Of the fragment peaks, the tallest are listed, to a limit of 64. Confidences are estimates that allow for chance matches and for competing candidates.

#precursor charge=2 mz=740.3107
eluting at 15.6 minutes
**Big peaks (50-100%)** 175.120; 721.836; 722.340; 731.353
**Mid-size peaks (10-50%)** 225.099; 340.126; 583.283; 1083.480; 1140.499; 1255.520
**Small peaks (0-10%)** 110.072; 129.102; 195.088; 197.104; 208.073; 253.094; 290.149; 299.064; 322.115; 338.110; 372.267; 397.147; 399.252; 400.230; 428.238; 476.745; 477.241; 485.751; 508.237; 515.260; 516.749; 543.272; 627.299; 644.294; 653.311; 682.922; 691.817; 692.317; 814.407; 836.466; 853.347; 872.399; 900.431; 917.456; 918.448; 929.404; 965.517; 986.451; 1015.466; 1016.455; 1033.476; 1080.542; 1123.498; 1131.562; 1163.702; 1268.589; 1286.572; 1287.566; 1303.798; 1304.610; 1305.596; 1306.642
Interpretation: SHDGPGGNMGGSGGHR
Certainty: fairly high
Formula: C56H86N24O22S | Monoisotopic mass: 1478.6069 Da | Bond coverage: 6 of 15 | Protein's organism: Mus musculus
Fragment matches: 175.120 y1, 627.299 y7, 929.404 y10, 1083.480 y12, 1140.499 y13, 1255.520 y14, 225.099 b2, 340.126 b3, 397.147 b4, 322.115 b3-H2O, 197.104 a2, 195.088 GH internal, 253.094 HD internal, 110.072 Imm-H

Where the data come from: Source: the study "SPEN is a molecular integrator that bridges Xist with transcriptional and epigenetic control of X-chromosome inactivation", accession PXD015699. Derived from Mus musculus. Conditions of this sample: material: nuclear extract; extract: GFP-trap immunoprecipitate. For digestion, trypsin was used. The mass spectrometer used was Q Exactive HF-X, with HCD as the fragmentation method.